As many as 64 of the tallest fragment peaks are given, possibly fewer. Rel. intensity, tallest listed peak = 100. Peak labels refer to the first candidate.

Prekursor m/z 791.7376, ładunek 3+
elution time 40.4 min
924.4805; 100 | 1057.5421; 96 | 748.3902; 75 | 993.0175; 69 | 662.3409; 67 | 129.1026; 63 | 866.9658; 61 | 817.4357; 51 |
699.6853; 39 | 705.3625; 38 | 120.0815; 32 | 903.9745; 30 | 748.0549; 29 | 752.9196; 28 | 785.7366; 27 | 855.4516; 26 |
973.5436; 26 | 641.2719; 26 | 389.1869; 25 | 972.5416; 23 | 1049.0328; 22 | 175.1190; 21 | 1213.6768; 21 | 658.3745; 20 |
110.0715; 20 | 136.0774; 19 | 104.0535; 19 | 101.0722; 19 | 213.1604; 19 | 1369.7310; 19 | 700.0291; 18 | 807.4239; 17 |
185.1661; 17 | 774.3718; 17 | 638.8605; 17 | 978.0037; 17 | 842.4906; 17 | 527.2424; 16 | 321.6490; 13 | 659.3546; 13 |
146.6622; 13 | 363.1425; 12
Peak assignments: [(104.05, "immonium M"), (110.07, "immonium H"), (120.08, "immonium F"), (175.12, "y1"), (389.19, "b3"), (638.86, "y11^2"), (641.27, "b5"), (662.34, "y17^3"), (705.36, "y18^3"), (748.05, "y19^3"), (748.39, "y19^3 iso1"), (752.92, "y13^2"), (785.74, "parent-H2O^3"), (817.44, "y14^2"), (866.97, "y15^2"), (924.48, "y16^2"), (993.02, "y17^2"), (1049.03, "y18-NH3^2"), (1057.54, "y18^2")]
Top hit: MKEHDVEVEFTEAAREILAR
Conf.: probable, 90%
Formula: C102H165N29O34S | Theoretical neutral mass: 2372.1794 Da | Precursor error: +4.9 ppm | Matched intensity: 62% | Bonds covered: 9 of 19 | From protein: ATP-dependent Clp protease ATP-binding subunit ClpC (SAMN02745219_02750, A0A1M6JZ95) | Residues: 740-759

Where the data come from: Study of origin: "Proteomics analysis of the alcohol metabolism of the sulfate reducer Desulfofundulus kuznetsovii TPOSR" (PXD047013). The sample originates from Desulfofundulus sp. TPOSR. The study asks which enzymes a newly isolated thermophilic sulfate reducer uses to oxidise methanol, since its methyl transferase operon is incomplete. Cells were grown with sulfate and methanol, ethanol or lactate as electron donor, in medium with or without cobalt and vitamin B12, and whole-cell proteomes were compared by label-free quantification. Digestion was done with trypsin. Instrument = Orbitrap Exploris 480; fragmentation = HCD.